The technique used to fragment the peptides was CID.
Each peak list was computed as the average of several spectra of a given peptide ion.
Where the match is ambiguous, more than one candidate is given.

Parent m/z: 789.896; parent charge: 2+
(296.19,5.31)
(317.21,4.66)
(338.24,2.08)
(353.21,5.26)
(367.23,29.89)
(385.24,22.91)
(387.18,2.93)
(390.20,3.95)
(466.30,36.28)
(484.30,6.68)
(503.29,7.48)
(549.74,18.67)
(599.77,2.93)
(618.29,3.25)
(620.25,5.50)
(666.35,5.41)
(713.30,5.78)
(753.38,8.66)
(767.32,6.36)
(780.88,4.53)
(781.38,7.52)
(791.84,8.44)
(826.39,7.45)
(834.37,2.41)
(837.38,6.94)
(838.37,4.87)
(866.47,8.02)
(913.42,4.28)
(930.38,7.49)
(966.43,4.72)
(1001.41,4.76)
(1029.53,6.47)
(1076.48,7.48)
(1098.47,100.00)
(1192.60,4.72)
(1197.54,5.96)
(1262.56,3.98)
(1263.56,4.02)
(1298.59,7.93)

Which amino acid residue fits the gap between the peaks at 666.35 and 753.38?
With a residue mass of 87.03, serine (S) matches the gap of 87.03.

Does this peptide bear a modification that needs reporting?
Negative.

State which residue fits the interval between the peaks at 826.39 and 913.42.
The peaks are 87.03 apart, matching serine (S) with residue mass 87.03.

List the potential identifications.
KEEYYLSYWIGK - near certain, 99%

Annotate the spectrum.
* 317.21 = y3
* 387.18 = b3
* 503.29 = y4
* 666.35 = y5
* 713.30 = b5
* 753.38 = y6
* 780.88 = precursor-18^2
* 781.38 = precursor-17^2
* 826.39 = b6
* 866.47 = y7
* 913.42 = b7
* 1029.53 = y8
* 1076.48 = b8
* 1192.60 = y9
* 1262.56 = b9
* 1263.56 = b9 iso1

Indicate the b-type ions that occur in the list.
b3, b5, b6, b7, b8 and b9.

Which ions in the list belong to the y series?
y3, y4, y5, y6, y7, y8 and y9.